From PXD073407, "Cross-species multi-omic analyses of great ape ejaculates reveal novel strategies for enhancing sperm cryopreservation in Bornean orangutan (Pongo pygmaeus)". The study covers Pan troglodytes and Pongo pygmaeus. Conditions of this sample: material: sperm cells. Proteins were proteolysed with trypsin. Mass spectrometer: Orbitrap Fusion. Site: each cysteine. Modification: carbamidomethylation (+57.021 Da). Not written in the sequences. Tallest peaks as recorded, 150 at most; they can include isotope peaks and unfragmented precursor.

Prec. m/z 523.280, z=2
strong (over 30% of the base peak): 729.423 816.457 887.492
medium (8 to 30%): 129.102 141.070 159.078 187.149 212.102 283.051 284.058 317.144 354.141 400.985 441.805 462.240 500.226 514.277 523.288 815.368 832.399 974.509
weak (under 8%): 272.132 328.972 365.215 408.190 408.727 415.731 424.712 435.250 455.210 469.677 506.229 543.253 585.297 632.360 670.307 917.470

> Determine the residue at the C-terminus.
The residue is lysine (K).

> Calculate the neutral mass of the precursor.
Take the m/z, subtract 1.00728, multiply what remains by 2, and you get 1044.545 Da.

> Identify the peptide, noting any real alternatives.
ASASPEDIKK
Certainty: 99%

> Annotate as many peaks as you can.
632.360: y5; 729.423: y6 +P; 365.215: y6++; 816.457: y7 +S; 408.727: y7++; 887.492: y8 +A; 974.509: y9 +S; 159.078: b2 +AS; 317.144: b4 +AS; 543.253: b6 +PE; 129.102: y1-H2O; 435.250: y8-H2O++; 141.070: b2-H2O; 212.102: b3-H2O; 514.277: parent-H2O++

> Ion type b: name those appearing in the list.
b2, b4 and b6.

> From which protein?
DNAJB8 isoform 1 (DNAJB8, A0A6D2WPZ5, Pan troglodytes), residues 12 to 21.